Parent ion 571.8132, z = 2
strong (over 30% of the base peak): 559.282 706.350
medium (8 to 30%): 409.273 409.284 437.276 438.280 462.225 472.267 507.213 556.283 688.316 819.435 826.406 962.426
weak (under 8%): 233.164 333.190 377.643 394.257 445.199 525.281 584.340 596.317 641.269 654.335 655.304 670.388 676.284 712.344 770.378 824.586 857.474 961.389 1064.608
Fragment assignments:
mz,ion
333.190,y3
437.276,b4
445.199,y4-NH3
462.225,y4
559.282,y5
584.340,b5
706.350,y6
819.435,y7
Peptide call: (-17.03)-QIVIFPEGTR (prob. 0.99)
Modified residues: cyclisation to pyroglutamate on the N-terminus
Elemental formula: C53H83N13O15
Mass error: -1.1 ppm
Intensity explained: 58%
Measured neutral mass: 1141.612 Da
Order not fixed by the main ion series: Q1-V3, G8-R10

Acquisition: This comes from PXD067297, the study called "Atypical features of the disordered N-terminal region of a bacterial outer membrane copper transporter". In terms of species, the sample is from Caulobacter vibrioides NA1000. Sample details: strain: NA1000; medium: PYE. Digestion of the proteins employed trypsin. Data were collected on timsTOF Pro.